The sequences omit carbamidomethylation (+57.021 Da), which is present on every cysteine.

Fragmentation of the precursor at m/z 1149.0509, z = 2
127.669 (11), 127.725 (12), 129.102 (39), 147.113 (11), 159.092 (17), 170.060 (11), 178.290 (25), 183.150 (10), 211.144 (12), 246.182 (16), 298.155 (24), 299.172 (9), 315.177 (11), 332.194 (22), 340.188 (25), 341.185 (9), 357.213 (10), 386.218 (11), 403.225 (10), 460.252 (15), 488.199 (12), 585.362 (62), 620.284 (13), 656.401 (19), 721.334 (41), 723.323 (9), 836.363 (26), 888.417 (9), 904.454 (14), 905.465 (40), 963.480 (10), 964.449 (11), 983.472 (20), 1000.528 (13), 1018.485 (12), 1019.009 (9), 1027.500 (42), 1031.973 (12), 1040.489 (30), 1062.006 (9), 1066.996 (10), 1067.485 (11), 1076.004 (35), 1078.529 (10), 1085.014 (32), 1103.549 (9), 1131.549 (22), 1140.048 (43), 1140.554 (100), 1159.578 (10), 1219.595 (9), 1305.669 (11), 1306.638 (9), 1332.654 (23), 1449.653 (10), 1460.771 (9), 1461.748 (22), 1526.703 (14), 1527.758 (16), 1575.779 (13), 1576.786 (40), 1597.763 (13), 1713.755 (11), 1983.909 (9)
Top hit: WKAANEAGYFNEEMAPIEVK (99%)
Formula: C104H153N25O32S
Monoisotopic mass: 2296.0834 Da
Precursor error: +1.7 ppm
Order taken from the database: W1-K2, A4-E6, G8-Y9, N11-M14, P16-E18
Fragment assignments:
127.669 11 none
127.725 12 none
129.102 39 y1-H2O
147.113 11 y1
159.092 17 imm. W
170.060 11 none
178.290 25 none
183.150 10 none
211.144 12 none
246.182 16 y2
298.155 24 b2-NH3
299.172 9 none
315.177 11 b2
332.194 22 none
340.188 25 internal PIE
341.185 9 none
357.213 10 y3-H2O
386.218 11 b3
403.225 10 none
460.252 15 none
488.199 12 none
585.362 62 y5
620.284 13 none
656.401 19 y6
721.334 41 none
723.323 9 none
836.363 26 none
888.417 9 none
904.454 14 none
905.465 40 none
963.480 10 none
964.449 11 none
983.472 20 none
1000.528 13 none
1018.485 12 none
1019.009 9 none
1027.500 42 y9-H2O
1031.973 12 none
1040.489 30 none
1062.006 9 none
1066.996 10 b19-H2O++
1067.485 11 b19-NH3++
1076.004 35 b19++
1078.529 10 none
1085.014 32 none
1103.549 9 none
1131.549 22 none
1140.048 43 precursor-H2O++
1140.554 100 precursor-NH3++
1159.578 10 y10
1219.595 9 none
1305.669 11 none
1306.638 9 y11
1332.654 23 none
1449.653 10 none
1460.771 9 none
1461.748 22 none
1526.703 14 y13
1527.758 16 none
1575.779 13 none
1576.786 40 none
1597.763 13 y14
1713.755 11 none
1983.909 9 none

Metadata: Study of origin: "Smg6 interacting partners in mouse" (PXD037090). Taxonomy: Mus musculus. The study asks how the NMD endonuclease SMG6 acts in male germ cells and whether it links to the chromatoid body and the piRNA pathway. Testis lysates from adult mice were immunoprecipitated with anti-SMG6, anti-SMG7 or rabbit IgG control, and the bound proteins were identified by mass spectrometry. Recorded for this sample: material: chromatoid body from testis; genotype: control (Smg6 floxed, Ngn3-Cre negative); extract: DDX4 immunoprecipitation (chromatoid body isolation). The proteins were cleaved with trypsin. Instrument used: LTQ Orbitrap Elite. Fragmentation used: HCD.